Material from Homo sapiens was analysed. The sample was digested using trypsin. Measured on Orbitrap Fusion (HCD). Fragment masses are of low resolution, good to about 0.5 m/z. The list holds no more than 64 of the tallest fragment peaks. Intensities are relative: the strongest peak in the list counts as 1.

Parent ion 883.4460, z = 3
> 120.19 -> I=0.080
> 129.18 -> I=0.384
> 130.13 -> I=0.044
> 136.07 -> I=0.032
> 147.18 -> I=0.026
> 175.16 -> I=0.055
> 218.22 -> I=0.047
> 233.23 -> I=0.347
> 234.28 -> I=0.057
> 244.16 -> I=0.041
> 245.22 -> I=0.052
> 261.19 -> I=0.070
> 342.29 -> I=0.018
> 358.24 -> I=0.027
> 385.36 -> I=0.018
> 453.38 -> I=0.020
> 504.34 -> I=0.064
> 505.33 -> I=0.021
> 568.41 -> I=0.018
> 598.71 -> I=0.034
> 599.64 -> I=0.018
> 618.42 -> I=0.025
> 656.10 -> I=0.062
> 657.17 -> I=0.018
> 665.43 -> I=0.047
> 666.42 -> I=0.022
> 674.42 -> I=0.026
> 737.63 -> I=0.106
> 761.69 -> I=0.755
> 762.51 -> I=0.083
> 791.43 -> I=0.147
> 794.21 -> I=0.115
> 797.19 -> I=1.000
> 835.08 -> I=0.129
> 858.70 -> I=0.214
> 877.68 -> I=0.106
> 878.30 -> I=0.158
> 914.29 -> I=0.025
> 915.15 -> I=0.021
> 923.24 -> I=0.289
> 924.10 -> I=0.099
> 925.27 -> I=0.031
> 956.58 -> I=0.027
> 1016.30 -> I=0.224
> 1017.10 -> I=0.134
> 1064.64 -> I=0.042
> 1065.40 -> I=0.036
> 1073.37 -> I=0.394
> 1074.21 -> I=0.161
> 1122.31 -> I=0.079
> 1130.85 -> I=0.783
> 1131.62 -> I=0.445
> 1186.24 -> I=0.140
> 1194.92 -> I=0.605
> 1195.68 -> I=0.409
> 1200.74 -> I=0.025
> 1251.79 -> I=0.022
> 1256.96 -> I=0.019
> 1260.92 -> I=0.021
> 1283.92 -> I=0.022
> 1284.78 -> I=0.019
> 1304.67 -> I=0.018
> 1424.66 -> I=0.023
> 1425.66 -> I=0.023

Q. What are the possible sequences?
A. FIKDNWEELYNRYQGGFLISR
Assignment confidence: 0.99

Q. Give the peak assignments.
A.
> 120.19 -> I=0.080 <immonium F>
> 129.18 -> I=0.384 <unknown>
> 130.13 -> I=0.044 <unknown>
> 136.07 -> I=0.032 <immonium Y>
> 147.18 -> I=0.026 <unknown>
> 175.16 -> I=0.055 <y1>
> 218.22 -> I=0.047 <unknown>
> 233.23 -> I=0.347 <a2>
> 234.28 -> I=0.057 <unknown>
> 244.16 -> I=0.041 <unknown>
> 245.22 -> I=0.052 <unknown>
> 261.19 -> I=0.070 <b2>
> 342.29 -> I=0.018 <unknown>
> 358.24 -> I=0.027 <y3-NH3>
> 385.36 -> I=0.018 <unknown>
> 453.38 -> I=0.020 <unknown>
> 504.34 -> I=0.064 <b4>
> 505.33 -> I=0.021 <b4 isotope>
> 568.41 -> I=0.018 <unknown>
> 598.71 -> I=0.034 <y10 2+>
> 599.64 -> I=0.018 <unknown>
> 618.42 -> I=0.025 <unknown>
> 656.10 -> I=0.062 <y11 2+>
> 657.17 -> I=0.018 <unknown>
> 665.43 -> I=0.047 <unknown>
> 666.42 -> I=0.022 <unknown>
> 674.42 -> I=0.026 <y6-H2O>
> 737.63 -> I=0.106 <y12 2+>
> 761.69 -> I=0.755 <unknown>
> 762.51 -> I=0.083 <unknown>
> 791.43 -> I=0.147 <unknown>
> 794.21 -> I=0.115 <y13 2+>
> 797.19 -> I=1.000 <unknown>
> 835.08 -> I=0.129 <unknown>
> 858.70 -> I=0.214 <y14 2+>
> 877.68 -> I=0.106 <unknown>
> 878.30 -> I=0.158 <unknown>
> 914.29 -> I=0.025 <unknown>
> 915.15 -> I=0.021 <unknown>
> 923.24 -> I=0.289 <y15 2+>
> 924.10 -> I=0.099 <unknown>
> 925.27 -> I=0.031 <unknown>
> 956.58 -> I=0.027 <unknown>
> 1016.30 -> I=0.224 <y16 2+>
> 1017.10 -> I=0.134 <unknown>
> 1064.64 -> I=0.042 <unknown>
> 1065.40 -> I=0.036 <unknown>
> 1073.37 -> I=0.394 <y17 2+>
> 1074.21 -> I=0.161 <unknown>
> 1122.31 -> I=0.079 <unknown>
> 1130.85 -> I=0.783 <y18 2+>
> 1131.62 -> I=0.445 <unknown>
> 1186.24 -> I=0.140 <unknown>
> 1194.92 -> I=0.605 <y19 2+>
> 1195.68 -> I=0.409 <unknown>
> 1200.74 -> I=0.025 <unknown>
> 1251.79 -> I=0.022 <unknown>
> 1256.96 -> I=0.019 <unknown>
> 1260.92 -> I=0.021 <unknown>
> 1283.92 -> I=0.022 <unknown>
> 1284.78 -> I=0.019 <unknown>
> 1304.67 -> I=0.018 <unknown>
> 1424.66 -> I=0.023 <unknown>
> 1425.66 -> I=0.023 <unknown>

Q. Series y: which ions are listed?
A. y1, y10, y11, y12, y13, y14, y15, y16, y17, y18 and y19.

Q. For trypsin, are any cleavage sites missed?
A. 2, namely after K3 and R12.

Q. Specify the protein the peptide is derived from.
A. Puromycin-sensitive aminopeptidase (NPEPPS, P55786), residues 830 to 850.

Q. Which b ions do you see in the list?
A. b2 and b4.